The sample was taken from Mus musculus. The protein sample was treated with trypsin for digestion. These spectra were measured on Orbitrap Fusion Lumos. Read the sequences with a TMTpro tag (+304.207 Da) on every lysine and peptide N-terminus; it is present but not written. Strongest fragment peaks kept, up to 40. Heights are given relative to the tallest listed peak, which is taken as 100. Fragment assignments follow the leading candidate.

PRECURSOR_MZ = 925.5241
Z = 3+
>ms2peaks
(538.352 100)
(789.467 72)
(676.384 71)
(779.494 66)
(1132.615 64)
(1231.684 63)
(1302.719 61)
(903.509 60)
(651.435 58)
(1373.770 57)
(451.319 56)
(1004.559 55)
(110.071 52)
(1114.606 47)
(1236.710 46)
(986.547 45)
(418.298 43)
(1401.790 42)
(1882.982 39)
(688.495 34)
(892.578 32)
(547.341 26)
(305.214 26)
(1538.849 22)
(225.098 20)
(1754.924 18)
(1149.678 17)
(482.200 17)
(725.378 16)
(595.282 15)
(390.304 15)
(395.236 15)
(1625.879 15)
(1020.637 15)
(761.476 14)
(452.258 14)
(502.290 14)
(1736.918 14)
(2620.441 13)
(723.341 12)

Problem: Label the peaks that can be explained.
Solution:
y1 +K 451.319
y2 +S 538.352
y3 +I 651.435
y4 +Q 779.494
y5 +I 892.578
y6 +Q 1020.637
y7 +E 1149.678
y8 +S 1236.710
y9 +H 1373.770
y17++ 1114.606
b1 +I 418.298
b2 +E 547.341
b3 +E 676.384
b4 +L 789.467
b5 +N 903.509
b6 +T 1004.559
b7 +Q 1132.615
b8 +V 1231.684
b9 +A 1302.719
b10 +V 1401.790
b11 +H 1538.849
b12 +S 1625.879
b13 +E 1754.924
b14 +Q 1882.982
y4-H2O 761.476
b6-H2O 986.547
b13-H2O 1736.918
a1 390.304
HS internal 225.098
HSEQ internal 482.200
H immonium 110.071
tag ion 305.214

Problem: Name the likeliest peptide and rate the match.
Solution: IEELNTQVAVHSEQIQISK
Certainty: 99%

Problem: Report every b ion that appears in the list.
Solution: b1, b2, b3, b4, b5, b6, b7, b8, b9, b10, b11, b12, b13 and b14.

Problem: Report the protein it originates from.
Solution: Keratin, type I cytoskeletal 19 (Krt19, P19001), residues 278 to 296.